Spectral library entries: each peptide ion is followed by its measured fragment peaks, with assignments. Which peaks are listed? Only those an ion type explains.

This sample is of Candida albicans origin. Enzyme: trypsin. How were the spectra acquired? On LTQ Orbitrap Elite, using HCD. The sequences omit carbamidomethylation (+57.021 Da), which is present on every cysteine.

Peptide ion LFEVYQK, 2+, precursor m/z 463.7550
101.072[7] = imm. Q
102.056[5] = imm. E
120.082[100] = imm. F
129.103[18] = y1-18
130.087[8] = y1-17
136.077[32] = imm. Y
147.114[17] = y1
201.125[5] = EV-28 internal
229.120[8] = EV internal
233.166[53] = a2
257.162[12] = y2-18
258.146[17] = y2-17
261.161[12] = b2
263.141[17] = VY internal
275.173[13] = y2
277.120[15] = FE internal
292.131[15] = YQ internal
362.206[8] = a3
376.189[9] = FEV internal
438.238[23] = y3
537.306[10] = y4
648.338[5] = y5-18
666.350[21] = y5
813.418[13] = y6
Estimated confidence: 0.99

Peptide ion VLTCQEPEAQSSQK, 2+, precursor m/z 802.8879
101.072[19] = imm. Q
129.103[18] = y1-18
130.087[7] = y1-17
133.044[9] = imm. C(cam)
147.114[11] = y1
185.166[35] = a2
213.161[31] = b2
216.099[11] = QS internal
234.092[7] = TC-28 internal
258.110[11] = QE internal
262.087[21] = TC internal
289.098[15] = CQ internal
296.198[5] = b3-18
314.208[7] = b3
362.206[9] = y3
390.145[11] = TCQ internal
418.141[11] = CQE internal
426.199[5] = PEAQ internal
449.239[22] = y4
519.189[11] = TCQE internal
577.299[8] = y5
648.335[12] = y6
874.432[100] = y8
985.464[8] = y9-18
1003.474[21] = y9
1114.509[13] = y10-17
1131.535[12] = y10
1291.568[9] = y11
1392.616[10] = y12
Estimated confidence: 0.99

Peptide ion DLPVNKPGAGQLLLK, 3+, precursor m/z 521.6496
129.103[50] = y1-18
130.087[14] = y1-17
147.114[25] = y1
186.088[9] = GAG internal
201.124[100] = a2
226.120[21] = PGA internal
229.120[10] = b2
260.198[12] = y2
311.173[10] = PVN internal
445.612[23] = y13(3+)
569.854[6] = y11(2+)
619.387[7] = y12(2+)
667.915[7] = y13(2+)
799.510[6] = y8
896.561[44] = y9
Estimated confidence: 0.99

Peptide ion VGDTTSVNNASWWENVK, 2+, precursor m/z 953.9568
129.103[90] = a2
130.087[31] = y1-17
147.114[67] = y1
159.093[53] = imm. W
217.084[29] = DT internal
246.183[32] = y2
272.125[62] = b3
360.227[50] = y3
373.175[31] = b4
456.215[28] = b5-18
489.268[57] = y4
543.250[28] = b6-18
675.351[74] = y5
861.428[31] = y6
948.465[63] = y7
1019.496[31] = y8
1133.536[34] = y9
1247.590[100] = y10
1346.662[27] = y11
1433.682[52] = y12
Estimated confidence: 0.99